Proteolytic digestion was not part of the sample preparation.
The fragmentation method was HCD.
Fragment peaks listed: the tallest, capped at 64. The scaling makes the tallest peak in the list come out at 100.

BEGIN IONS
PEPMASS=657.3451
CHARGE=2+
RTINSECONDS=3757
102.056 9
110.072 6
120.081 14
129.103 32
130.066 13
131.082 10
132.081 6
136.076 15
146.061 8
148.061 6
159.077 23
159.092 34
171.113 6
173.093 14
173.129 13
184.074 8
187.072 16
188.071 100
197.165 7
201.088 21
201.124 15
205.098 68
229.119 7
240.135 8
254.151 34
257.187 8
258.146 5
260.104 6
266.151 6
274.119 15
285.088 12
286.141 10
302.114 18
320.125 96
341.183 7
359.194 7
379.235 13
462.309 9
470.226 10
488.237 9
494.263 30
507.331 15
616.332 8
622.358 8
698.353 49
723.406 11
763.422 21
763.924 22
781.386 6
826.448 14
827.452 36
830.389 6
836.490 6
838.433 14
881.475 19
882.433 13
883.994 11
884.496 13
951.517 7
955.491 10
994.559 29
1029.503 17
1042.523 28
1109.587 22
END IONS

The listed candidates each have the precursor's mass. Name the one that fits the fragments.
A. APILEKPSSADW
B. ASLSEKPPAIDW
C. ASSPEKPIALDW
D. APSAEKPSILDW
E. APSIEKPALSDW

B fits best. The b and y ion matches total 5 for A, 13 for B, 6 for C, 7 for D and 5 for E.

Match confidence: 99%
Fragment annotation: 102.06 -> immonium E, 131.08 -> a2+, 159.08 -> b2+, 159.09 -> immonium W, 173.13 -> int. SL-CO, 201.12 -> int. SL, 205.10 -> y1+, 229.12 -> int. ID, 240.14 -> int. EK-H2O, 254.15 -> b3-H2O+, 258.15 -> int. EK, 266.15 -> int. PPA, 302.11 -> y2-H2O+, 320.13 -> y2+, 341.18 -> b4-H2O+, 359.19 -> b4+, 379.24 -> int. PPAI, 470.23 -> b5-H2O+, 488.24 -> b5+, 494.26 -> int. PPAID, 616.33 -> b6+, 698.35 -> y6+, 826.45 -> y7+, 881.48 -> b9+, 955.49 -> y8+, 994.56 -> b10+, 1042.52 -> y9+, 1109.59 -> b11+